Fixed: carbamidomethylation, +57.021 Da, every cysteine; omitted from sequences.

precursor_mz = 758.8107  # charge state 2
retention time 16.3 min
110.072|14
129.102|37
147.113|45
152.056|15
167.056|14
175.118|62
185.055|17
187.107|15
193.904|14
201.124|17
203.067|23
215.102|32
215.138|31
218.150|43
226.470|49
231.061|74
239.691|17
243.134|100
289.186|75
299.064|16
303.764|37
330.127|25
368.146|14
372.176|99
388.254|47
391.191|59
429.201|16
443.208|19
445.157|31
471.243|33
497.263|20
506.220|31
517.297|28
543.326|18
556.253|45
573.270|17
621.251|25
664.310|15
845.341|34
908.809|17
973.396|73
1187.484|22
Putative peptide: DDVDVGASHDDSER
Confidence: confident, 99%
Mods: none
Theoretical neutral mass: 1515.6074 Da
Error: -0.3 ppm
Share of listed intensity explained: 34%
Neutral mass: 1515.607 Da
Order taken from the database: G6-A7, S8-H9, S12-E13
Peak identities: 110.072 imm(H) | 175.118 y1 | 203.067 a2 | 231.061 b2 | 330.127 b3 | 391.191 y3 | 429.201 int. DVDV | 445.157 b4 | 506.220 y4 | 621.251 y5 | 845.341 y7 | 973.396 y9 | 1187.484 y11

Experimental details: The sample originates from Drosophila melanogaster. Experimental condition: extract: affinity pull-down. The digesting enzyme was trypsin. For these measurements the instrument was Q Exactive and fragmentation was done by HCD.